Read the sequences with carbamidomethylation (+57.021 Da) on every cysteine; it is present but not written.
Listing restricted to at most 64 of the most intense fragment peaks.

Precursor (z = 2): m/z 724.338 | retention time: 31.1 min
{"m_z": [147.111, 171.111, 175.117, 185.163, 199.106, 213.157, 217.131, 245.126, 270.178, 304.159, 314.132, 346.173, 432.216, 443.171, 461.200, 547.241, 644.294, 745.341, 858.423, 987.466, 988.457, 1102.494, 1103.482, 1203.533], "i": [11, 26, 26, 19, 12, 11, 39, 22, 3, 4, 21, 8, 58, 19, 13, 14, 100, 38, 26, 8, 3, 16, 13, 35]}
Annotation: 175.117 is y1 | 304.159 is y2 | 432.216 is y3 | 547.241 is y4 | 644.294 is y5 | 745.341 is y6 | 858.423 is y7 | 987.466 is y8 | 1102.494 is y9 | 1203.533 is y10 | 245.126 is b2 | 346.173 is b3 | 461.200 is b4 | 217.131 is a2 | 171.111 is int(PT-CO) | 199.106 is int(PT) | 314.132 is int(PTD) | 443.171 is int(PTDQ(deam))
Putative peptide: FPTDQ(deam)LTPDQER
Certainty: 0.99
PTMs: deamidation on Q5
Formula: C62H94N16O24
Monoisotopic mass: 1446.6627 Da
Bonds covered: 10 of 11
Taxon: Homo sapiens
Measured neutral mass: 1446.661 Da
Order not shown by the fragments: F1-P2

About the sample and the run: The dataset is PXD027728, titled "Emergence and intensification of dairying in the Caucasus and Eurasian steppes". Material from Homo sapiens was analysed. Experimental condition: material: dental calculus. The peptides result from digestion with trypsin. Measurements were performed with Q Exactive as the instrument.